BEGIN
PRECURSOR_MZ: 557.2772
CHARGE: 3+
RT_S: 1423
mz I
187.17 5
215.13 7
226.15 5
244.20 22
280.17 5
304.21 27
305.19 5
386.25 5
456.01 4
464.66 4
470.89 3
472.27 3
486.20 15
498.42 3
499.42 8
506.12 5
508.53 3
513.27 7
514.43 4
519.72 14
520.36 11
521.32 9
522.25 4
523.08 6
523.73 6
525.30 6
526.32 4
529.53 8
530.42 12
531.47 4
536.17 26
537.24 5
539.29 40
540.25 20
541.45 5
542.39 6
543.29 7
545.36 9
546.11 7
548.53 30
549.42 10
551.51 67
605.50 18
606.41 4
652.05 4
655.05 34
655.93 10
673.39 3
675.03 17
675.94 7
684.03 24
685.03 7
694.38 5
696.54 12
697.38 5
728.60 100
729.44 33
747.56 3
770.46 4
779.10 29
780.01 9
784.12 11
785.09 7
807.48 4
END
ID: LTM[Oxidation]VVLSSEKM[Oxidation]DER
Conf.: 99%
Runners-up: n/a
PTMs: oxidation on M3 and oxidation on M11 | Backbone bonds with an ion: 7 of 13 | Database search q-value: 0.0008 | Observed mass: 1668.810 Da
Annotation:
187.17 a2+
215.13 b2+
304.21 y2+
486.20 y12+++
499.42 y8++
519.72 y13+++
551.51 prec-H2O+++
605.50 y10++
655.05 y11++
673.39 b6+
675.03 b12-H2O++
684.03 b12++
694.38 y5+
728.60 y12++
779.10 y13++

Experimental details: Conditions of this sample: run type: standard; material: synthetic tryptic peptide pool. The measurements used Orbitrap Fusion ETD as the mass spectrometer and CID for fragmentation. Fragment masses are of low resolution, good to about 0.5 m/z. Material: synthetic peptides.